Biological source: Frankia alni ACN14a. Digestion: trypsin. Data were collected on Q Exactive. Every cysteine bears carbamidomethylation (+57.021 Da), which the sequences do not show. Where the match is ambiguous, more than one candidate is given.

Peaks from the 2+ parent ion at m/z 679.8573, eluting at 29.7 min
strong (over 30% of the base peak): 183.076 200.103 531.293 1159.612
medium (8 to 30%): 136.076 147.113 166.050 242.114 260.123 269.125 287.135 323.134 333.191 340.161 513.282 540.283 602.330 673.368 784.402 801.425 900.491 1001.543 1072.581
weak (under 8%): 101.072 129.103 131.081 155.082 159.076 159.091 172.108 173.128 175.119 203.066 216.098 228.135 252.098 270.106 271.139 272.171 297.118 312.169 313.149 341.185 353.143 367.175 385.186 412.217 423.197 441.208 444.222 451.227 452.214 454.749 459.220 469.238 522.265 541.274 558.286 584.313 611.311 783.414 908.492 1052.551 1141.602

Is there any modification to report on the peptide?
None to report.

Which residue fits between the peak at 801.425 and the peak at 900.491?
The match is valine (V): gap 99.066, residue mass 99.068.

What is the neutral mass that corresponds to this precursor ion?
1357.700 Da, from (m/z − 1.00728) × 2.

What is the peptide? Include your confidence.
1. AQSATVQAAPTWK	confident

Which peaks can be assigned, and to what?
101.072: imm(Q)
129.103: y1-H2O
131.081: int SA-CO
147.113: y1
159.076: int SA
159.091: imm(W)
172.108: a2
183.076: b2-NH3
200.103: b2
216.098: int QS
228.135: int VQ
242.114: int SAT-H2O
260.123: int SAT
269.125: b3-H2O
270.106: b3-NH3
271.139: int QAA
287.135: b3
333.191: y2
340.161: b4-H2O
341.185: int AAPT
367.175: int PTW-H2O
385.186: int PTW
441.208: b5-H2O
459.220: b5
513.282: y4-H2O
531.293: y4
540.283: b6-H2O
558.286: b6
602.330: y5
673.368: y6
783.414: y7-H2O
784.402: y7-NH3
801.425: y7
900.491: y8
1001.543: y9
1072.581: y10
1141.602: y11-H2O
1159.612: y11